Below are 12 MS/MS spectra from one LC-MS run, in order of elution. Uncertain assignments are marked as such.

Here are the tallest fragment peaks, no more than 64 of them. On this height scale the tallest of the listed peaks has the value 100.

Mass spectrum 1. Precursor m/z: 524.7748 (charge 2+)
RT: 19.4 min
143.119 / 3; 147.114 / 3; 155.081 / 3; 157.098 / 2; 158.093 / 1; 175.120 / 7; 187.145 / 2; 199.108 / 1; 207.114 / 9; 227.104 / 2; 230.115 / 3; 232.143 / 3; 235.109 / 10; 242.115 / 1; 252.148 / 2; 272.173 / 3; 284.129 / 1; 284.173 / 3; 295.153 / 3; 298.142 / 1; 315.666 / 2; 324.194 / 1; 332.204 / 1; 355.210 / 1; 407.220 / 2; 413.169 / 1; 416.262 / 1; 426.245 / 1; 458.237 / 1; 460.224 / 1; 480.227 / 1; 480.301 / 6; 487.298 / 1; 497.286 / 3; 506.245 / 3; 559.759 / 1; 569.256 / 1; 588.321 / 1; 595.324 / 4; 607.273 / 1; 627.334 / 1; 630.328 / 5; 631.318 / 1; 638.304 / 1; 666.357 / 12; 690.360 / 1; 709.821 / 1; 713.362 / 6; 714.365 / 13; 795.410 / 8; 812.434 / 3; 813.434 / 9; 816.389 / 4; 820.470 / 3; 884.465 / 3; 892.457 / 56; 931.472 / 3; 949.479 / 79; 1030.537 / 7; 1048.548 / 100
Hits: {"VGPEADK[+14.0157]YR": 0.90}
Mods: methylation on K7; Precursor mass error: +0.1 ppm
Assigned peaks:
ion	m/z
y1	175.120
y3	480.301
y4	595.324
y5	666.357
y6	795.410
y7	892.457
y8	949.479
b2	157.098
b6	569.256
y1-NH3	158.093
y8-H2O	931.472
precursor	1048.548
int. GP	155.081
int. PE-CO	199.108
int. PE	227.104
int. PEA	298.142
int. PEAD	413.169

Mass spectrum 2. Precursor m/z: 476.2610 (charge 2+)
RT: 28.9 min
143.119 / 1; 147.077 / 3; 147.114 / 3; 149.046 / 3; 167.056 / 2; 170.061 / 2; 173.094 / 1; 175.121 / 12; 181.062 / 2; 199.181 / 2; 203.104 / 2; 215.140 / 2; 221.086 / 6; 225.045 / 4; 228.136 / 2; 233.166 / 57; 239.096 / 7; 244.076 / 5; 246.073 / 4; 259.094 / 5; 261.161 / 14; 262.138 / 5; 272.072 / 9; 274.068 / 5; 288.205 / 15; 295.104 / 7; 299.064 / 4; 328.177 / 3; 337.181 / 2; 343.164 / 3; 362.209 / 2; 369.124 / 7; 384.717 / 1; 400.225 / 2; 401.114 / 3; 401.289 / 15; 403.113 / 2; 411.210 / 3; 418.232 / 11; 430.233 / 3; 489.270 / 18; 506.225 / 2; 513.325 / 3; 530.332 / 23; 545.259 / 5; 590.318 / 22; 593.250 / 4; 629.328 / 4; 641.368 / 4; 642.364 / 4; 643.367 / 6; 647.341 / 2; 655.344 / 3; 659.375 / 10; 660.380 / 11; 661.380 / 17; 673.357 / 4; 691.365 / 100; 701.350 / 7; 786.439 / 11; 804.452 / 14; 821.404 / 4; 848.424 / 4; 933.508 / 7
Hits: {"FLTTAK[+27.9949]DK": 0.90}
Mods: formylation on K6; Precursor mass error: +0.2 ppm
Assigned peaks:
ion	m/z
y1	147.114
y2	262.138
y3	418.232
y4	489.270
y5	590.318
y6	691.365
y7	804.452
b2	261.161
b3	362.209
y3-H2O	400.225
y7-H2O	786.439
b6-NH3	673.357
b6-NH3++	337.181
a2	233.166
int. TA	173.094
int. TT	203.104
int. LT	215.140
int. AK[+27.9949]	228.136
int. AK[+27.9949]D	343.164
int. TTAK[+27.9949]	430.233

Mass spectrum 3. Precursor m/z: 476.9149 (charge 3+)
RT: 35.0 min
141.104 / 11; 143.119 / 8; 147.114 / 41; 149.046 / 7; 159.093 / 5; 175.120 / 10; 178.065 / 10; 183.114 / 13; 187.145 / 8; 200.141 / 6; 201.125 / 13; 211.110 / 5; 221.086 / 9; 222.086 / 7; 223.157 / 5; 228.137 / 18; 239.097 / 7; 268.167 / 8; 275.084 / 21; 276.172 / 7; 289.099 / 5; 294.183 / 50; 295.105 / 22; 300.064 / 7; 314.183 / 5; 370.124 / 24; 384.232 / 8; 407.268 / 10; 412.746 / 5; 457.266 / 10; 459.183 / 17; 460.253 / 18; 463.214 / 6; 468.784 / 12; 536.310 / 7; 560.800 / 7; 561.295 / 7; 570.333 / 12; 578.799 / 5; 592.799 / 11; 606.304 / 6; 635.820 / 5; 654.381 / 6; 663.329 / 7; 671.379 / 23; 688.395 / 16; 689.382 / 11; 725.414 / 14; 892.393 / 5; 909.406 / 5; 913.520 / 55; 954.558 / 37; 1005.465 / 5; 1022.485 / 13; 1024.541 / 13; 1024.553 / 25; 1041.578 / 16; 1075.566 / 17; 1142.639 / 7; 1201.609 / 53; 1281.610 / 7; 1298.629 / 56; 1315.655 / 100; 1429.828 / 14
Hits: {"INC[+57.0215]QGK[+57.0215]TYLFK": 0.75, "none of these": 0.25}
Assigned peaks:
ion	m/z
y1	147.114
y2	294.183
y3	407.268
y4	570.333
y5	671.379
y7	913.520
y7++	457.266
y8	1041.578
y9	1201.609
y10	1315.655
b2	228.137
b8	1022.485
y2-H2O	276.172
y8-NH3	1024.553
y9-NH3++	592.799
y10-NH3	1298.629
b2-NH3	211.110
a2	200.141
int. NC[+57.0215]	275.084
int. C[+57.0215]Q	289.099

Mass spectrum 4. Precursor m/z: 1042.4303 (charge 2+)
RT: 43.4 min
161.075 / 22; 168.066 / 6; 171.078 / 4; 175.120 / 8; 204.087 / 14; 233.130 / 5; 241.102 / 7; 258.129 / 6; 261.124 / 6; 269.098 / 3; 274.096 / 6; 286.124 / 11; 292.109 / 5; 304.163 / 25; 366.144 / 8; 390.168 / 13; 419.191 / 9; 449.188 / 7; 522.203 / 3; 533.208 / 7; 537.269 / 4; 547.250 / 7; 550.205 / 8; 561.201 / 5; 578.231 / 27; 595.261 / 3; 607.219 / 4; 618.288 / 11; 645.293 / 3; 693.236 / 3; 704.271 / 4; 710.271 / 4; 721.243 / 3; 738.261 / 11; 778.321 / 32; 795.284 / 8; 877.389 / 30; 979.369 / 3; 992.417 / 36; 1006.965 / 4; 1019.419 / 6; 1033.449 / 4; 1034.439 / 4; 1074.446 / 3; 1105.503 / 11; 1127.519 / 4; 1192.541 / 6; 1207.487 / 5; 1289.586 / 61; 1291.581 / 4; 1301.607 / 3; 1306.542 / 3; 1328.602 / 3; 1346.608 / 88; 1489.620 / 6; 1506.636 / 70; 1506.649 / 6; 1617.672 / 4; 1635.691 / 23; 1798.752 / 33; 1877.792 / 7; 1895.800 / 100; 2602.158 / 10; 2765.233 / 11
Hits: {"[+57.0215]-MPYEC[+57.0215]GPSLDVC[+57.0215]AQDER": 0.75, "M[+57.0215]PYEC[+57.0215]GPSLDVC[+57.0215]AQDER": 0.15}
Assigned peaks, taking the likeliest candidate:
ion	m/z
y1	175.120
y2	304.163
y3	419.191
y4	547.250
y5	618.288
y6	778.321
y7	877.389
y8	992.417
y9	1105.503
y10	1192.541
y11	1289.586
y11++	645.293
y12	1346.608
y13	1506.636
y14	1635.691
y15	1798.752
y16	1895.800
b2	286.124
b3	449.188
b4	578.231
b5	738.261
b6	795.284
b8	979.369
b10	1207.487
b11	1306.542
y12-H2O	1328.602
y13-NH3	1489.620
y14-H2O	1617.672
y16-H2O	1877.792
b9-H2O	1074.446
a1	161.075
a2	258.129
a5	710.271
int. PY-CO	233.130
int. PY	261.124
int. PYE	390.168
int. PYEC[+57.0215]G	607.219
int. PYEC[+57.0215]GP	704.271

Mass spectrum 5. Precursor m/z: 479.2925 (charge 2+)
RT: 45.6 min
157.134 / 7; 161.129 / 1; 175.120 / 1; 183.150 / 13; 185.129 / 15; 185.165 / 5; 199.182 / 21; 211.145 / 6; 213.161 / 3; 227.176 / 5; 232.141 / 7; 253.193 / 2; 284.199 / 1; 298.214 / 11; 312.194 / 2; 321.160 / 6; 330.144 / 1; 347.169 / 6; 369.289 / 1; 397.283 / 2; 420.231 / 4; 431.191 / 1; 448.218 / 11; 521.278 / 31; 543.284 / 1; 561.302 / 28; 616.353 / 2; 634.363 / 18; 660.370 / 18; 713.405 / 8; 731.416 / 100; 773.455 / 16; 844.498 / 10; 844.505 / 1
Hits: {"IALVITDGR": 0.90}
Mods: none; Precursor mass error: +5.2 ppm
Assigned peaks:
ion	m/z
y1	175.120
y2	232.141
y3	347.169
y4	448.218
y5	561.302
y6	660.370
y7	773.455
y8	844.498
b2	185.129
b3	298.214
b4	397.283
y3-NH3	330.144
y4-NH3	431.191
a2	157.134
a4	369.289
int. ALV	284.199

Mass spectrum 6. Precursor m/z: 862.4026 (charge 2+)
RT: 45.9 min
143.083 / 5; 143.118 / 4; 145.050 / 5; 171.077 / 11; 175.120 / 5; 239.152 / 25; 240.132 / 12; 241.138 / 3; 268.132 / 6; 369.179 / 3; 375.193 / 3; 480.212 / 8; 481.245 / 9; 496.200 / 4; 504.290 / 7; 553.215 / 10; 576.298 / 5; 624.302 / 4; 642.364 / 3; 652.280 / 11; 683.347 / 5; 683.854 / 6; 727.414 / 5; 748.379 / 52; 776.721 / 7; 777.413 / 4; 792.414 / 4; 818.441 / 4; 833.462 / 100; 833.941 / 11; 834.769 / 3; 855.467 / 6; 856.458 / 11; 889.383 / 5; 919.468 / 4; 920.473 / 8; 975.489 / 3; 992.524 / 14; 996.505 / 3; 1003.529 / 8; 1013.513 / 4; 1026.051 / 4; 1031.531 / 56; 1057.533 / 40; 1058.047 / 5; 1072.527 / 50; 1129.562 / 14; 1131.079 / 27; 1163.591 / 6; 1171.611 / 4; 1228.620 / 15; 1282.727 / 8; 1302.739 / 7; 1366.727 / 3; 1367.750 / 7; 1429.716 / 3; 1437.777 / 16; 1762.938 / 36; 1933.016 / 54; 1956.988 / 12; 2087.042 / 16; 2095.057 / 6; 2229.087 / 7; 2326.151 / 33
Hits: {"D[+57.0215]WHGVPGQVDAAMAGR": 0.10, "DWH[+57.0215]GVPGQVDAAMAGR": 0.10, "[+57.0215]-DWHGVPGQVDAAMAGR": 0.10, "none of these": 0.70}
Assigned peaks, taking the likeliest candidate:
ion	m/z
y1	175.120
y6	576.298
y10	975.489
y11	1072.527
y12	1171.611
y13	1228.620
y14++	683.347
b3	496.200
b4	553.215
b5	652.280
y14++ isotope	683.854

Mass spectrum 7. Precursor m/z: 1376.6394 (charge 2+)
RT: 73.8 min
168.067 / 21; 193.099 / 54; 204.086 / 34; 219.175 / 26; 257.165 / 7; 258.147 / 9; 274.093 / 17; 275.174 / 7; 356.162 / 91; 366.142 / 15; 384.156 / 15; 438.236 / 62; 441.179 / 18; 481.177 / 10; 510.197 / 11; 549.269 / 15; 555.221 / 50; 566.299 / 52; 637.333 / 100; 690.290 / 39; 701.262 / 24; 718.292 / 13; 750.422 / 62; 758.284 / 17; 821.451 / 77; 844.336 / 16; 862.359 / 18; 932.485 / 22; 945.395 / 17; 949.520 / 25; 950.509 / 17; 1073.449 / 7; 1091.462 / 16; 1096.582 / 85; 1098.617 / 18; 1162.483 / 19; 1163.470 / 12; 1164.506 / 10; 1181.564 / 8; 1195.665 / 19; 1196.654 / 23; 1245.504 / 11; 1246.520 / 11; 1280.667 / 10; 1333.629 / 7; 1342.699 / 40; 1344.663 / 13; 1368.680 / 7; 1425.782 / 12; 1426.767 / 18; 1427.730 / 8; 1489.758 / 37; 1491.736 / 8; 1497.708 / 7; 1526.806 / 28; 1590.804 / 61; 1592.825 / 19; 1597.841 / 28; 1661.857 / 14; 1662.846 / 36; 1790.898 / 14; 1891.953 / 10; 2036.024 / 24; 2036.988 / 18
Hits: {"[+57.0215]-YYGGGYGSTQATFM[+15.9949]VFQALAQYQK": 0.70, "none of these": 0.30}
Assigned peaks:
ion	m/z
y2	275.174
y3	438.236
y4	566.299
y5	637.333
y6	750.422
y7	821.451
y8	949.520
y9	1096.582
y10	1195.665
y11	1342.699
y12	1489.758
y13	1590.804
y14	1661.857
b2	384.156
b3	441.179
b5	555.221
b6	718.292
b10	1091.462
b11	1162.483
y2-NH3	258.147
y4-NH3	549.269
y8-NH3	932.485
y13-CH4SO	1526.806
y14-CH4SO	1597.841
b2-H2O	366.142
b8-H2O	844.336
b10-H2O	1073.449
b12-H2O	1245.504
b12-NH3	1246.520
a1	193.099
a2	356.162
a6	690.290

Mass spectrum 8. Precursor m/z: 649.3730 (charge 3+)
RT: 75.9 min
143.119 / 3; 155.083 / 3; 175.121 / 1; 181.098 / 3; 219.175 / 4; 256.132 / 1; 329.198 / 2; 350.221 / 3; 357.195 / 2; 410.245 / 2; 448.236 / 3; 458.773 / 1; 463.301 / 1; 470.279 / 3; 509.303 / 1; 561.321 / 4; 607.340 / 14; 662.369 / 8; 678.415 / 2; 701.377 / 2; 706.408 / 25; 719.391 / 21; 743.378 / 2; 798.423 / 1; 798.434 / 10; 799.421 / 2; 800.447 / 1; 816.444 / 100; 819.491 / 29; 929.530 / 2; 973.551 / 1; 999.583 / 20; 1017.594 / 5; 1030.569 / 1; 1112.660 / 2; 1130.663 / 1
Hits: {"[+57.0215]-LWLHVLPTLPGTLC[+57.0215]LR": 0.70, "none of these": 0.30}
Assigned peaks:
ion	m/z
y1	175.121
y3	448.236
y4	561.321
y5	662.369
y6	719.391
y7	816.444
y8	929.530
y9	1030.569
b2	357.195
b3	470.279
b4	607.340
b5	706.408
b6	819.491
b7++	458.773
b8	1017.594
b8++	509.303
y6-H2O	701.377
y7-H2O	798.434
y7-NH3	799.421
b8-H2O	999.583
b9-H2O	1112.660
a1	143.119
a2	329.198
a5	678.415
int. PG	155.083
int. PGT	256.132
int. LHV	350.221

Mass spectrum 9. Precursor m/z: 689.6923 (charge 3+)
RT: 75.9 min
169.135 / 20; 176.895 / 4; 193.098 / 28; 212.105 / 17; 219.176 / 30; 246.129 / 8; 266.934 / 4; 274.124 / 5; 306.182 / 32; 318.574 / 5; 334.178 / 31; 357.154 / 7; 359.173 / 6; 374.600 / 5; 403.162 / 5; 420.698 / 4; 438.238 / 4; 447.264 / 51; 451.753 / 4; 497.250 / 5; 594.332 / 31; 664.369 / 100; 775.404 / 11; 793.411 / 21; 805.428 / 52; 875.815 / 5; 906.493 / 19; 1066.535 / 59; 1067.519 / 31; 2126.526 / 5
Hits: {"[+57.0215]-YLIFPNPVC[+57.0215]LEPGISYK": 0.75, "none of these": 0.25}
Assigned peaks:
ion	m/z
y6	664.369
y7	793.411
y8	906.493
y9	1066.535
b2	334.178
b3	447.264
b4	594.332
b6	805.428
y7-H2O	775.404
a1	193.098
a2	306.182
int. PN	212.105
int. C[+57.0215]L-CO	246.129
int. C[+57.0215]L	274.124
int. FPN	359.173

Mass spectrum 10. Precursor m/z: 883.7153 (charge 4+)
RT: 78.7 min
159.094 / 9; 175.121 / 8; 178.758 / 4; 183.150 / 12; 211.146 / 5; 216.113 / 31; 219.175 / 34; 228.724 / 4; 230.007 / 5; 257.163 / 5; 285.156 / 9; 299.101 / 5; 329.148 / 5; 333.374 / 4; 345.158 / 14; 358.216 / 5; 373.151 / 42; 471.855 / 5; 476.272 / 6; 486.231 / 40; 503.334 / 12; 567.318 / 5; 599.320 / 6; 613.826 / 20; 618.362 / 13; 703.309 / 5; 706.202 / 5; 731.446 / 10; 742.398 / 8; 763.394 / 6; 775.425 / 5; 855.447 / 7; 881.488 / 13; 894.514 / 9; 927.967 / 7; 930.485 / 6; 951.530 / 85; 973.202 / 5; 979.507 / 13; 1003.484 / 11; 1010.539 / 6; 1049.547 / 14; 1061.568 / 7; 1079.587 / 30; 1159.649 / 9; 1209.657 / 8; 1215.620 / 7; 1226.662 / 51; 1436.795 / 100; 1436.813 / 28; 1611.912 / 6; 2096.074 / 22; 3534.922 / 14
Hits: {"[+57.0215]-WELLQQM[+15.9949]NVGTRPINLEPIFQGYIDSLKR": 0.25, "[+57.0215]-WELLQQMNVGTRP[+15.9949]INLEPIFQGYIDSLKR": 0.15, "none of these": 0.60}
Assigned peaks, taking the likeliest candidate:
ion	m/z
y1	175.121
y4	503.334
y5	618.362
y6	731.446
y7	894.514
y8	951.530
y8++	476.272
y9	1079.587
y10	1226.662
y10++	613.826
y12	1436.795
b2	373.151
b3	486.231
b4	599.320
b6	855.447
b17	2096.074
y9-H2O	1061.568
y10-NH3	1209.657
a1	216.113
a2	345.158
int. PI-CO	183.150
int. PI	211.146
int. PIF	358.216
int. PINLE	567.318
immonium W	159.094

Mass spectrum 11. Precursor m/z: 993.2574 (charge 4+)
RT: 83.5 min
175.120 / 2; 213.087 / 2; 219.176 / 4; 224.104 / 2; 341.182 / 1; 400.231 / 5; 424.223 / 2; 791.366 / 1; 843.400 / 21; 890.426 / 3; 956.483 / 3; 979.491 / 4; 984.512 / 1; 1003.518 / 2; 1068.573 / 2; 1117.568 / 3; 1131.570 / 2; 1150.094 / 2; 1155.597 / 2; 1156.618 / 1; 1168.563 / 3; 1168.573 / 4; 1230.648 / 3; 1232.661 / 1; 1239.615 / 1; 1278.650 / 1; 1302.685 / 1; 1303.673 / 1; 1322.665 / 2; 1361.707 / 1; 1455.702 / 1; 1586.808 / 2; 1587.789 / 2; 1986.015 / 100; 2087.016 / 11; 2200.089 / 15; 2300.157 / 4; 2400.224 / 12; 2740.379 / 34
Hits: {"VDDGVASFVLNLPSGVTVLEFNVK[+14.0157]TDAPDLPEENQAR": 0.35, "none of these": 0.65}
Assigned peaks:
ion	m/z
y1	175.120
y7	843.400
y8	956.483
y10	1168.563
y11	1239.615
y13	1455.702
y17++	979.491
y18	2087.016
y19	2200.089
y20++	1150.094
y21	2400.224
y23++	1278.650
y25	2740.379
b8	791.366
b9	890.426
b10	1003.518
b11	1117.568
b12	1230.648
y25-H2O++	1361.707
int. PD	213.087
int. PSGV	341.182

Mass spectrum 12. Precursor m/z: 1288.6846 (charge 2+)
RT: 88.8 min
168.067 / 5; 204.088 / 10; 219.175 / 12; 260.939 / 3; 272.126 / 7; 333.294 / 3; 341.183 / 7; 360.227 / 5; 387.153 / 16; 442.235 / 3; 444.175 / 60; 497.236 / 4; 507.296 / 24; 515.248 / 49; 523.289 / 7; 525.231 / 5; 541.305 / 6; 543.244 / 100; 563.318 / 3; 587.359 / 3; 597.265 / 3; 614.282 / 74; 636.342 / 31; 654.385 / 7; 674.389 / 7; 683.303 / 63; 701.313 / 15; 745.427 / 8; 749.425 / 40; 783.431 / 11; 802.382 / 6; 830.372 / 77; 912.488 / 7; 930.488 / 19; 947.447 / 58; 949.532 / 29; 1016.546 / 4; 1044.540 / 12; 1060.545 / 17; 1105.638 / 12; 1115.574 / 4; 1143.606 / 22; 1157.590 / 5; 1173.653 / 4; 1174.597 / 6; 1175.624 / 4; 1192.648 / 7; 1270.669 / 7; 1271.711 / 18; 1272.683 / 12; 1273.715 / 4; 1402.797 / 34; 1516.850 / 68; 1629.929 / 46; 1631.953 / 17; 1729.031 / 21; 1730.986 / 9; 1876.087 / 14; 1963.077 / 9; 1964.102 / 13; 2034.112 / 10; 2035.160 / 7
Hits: {"[+57.0215]-VDDGVASFVLNLPSGVTVLEFNVK": 0.75, "none of these": 0.25}
Assigned peaks:
ion	m/z
y3	360.227
y4	507.296
y5	636.342
y6	749.425
y8	949.532
y10	1105.638
y11	1192.648
y13	1402.797
y14	1516.850
y15	1629.929
y16	1729.031
y17	1876.087
y18	1963.077
y19	2034.112
b2	272.126
b3	387.153
b4	444.175
b5	543.244
b6	614.282
b7	701.313
b9	947.447
b10	1060.545
b11	1174.597
y11-NH3	1175.624
y12-H2O	1271.711
y12-NH3	1272.683
b5-H2O	525.231
b7-H2O	683.303
b8-H2O	830.372
a5	515.248
int. PSGV	341.183
int. PSGVT	442.235
int. PSGVTV	541.305

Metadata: The specimen is from Homo sapiens. FFPE kidney sections; glomeruli laser-microdissected, heat-extracted in Tris/zwittergent, reduced (TCEP), alkylated, trypsin/LysC digested; nanoLC C18 80-min gradient, DDA on Orbitrap Exploris 480 or Q Exactive HF. Proteolytic enzyme: trypsin.